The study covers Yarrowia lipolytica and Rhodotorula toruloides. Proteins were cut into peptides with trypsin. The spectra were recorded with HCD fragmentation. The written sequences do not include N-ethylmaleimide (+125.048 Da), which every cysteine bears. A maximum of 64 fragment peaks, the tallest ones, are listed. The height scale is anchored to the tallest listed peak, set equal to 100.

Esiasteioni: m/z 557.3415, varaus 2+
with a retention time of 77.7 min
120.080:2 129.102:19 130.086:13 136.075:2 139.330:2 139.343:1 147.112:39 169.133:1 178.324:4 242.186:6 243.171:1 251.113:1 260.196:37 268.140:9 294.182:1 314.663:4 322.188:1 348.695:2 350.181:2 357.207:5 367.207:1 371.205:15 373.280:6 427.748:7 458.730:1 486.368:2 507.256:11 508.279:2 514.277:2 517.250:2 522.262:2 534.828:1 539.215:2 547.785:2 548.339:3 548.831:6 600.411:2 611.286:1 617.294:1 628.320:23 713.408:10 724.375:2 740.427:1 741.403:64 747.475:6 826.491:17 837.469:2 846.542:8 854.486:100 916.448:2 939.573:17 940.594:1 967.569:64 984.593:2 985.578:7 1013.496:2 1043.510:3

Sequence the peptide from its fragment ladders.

From precursor m/z 557.3415 and charge 2+, the neutral mass comes to 1112.668 Da.

With water plus a proton (19.018) as the starting point, the y ladder from the C-terminus reads:
y1 147.112: +128.094 = K
y2 260.196: +113.084 = L/I
y3 373.280: +113.084 = L/I
y4 486.368: +113.088 = L/I
y5 600.411: +114.043 = N
y6 747.475: +147.064 = F
y7 846.542: +99.067 = V
Whole peptide (MH+) minus the last y ion: 267.13 = a stretch that the mass alone does not identify

b series, N-terminal residue first, counted from a proton (1.007):
b 268.140: +267.133 = a stretch that the mass alone does not identify
b 367.207: +99.067 = V
b 514.277: +147.070 = F
b 628.320: +114.043 = N
b 741.403: +113.083 = L/I
b 854.486: +113.083 = L/I
b 967.569: +113.083 = L/I
Whole peptide (MH+, less water) minus the last b ion: 128.10 = K

Result: (267.133 Da)VFNLLLK, incomplete where a mass is shown. Any L could be I.

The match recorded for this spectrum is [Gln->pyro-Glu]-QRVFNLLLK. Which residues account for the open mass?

267.133 = [Gln->pyro-Glu]-QR (calculated 267.133)
Total: 1112.671 Da calculated, 1112.668 Da from the precursor.

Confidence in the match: near certain
Peaks accounted for:
120.080 F immonium
129.102 y1-H2O
130.086 y1-NH3
147.112 y1
242.186 y2-H2O
243.171 y2-NH3
251.113 b2-NH3
260.196 y2
268.140 b2
314.663 b5++
350.181 b3-NH3
367.207 b3
371.205 b6++
373.280 y3
427.748 b7++
486.368 y4
514.277 b4
548.339 precursor-H2O++
548.831 precursor-NH3++
600.411 y5
628.320 b5
713.408 a6
724.375 b6-NH3
741.403 b6
747.475 y6
826.491 a7
846.542 y7
854.486 b7
939.573 a8
967.569 b8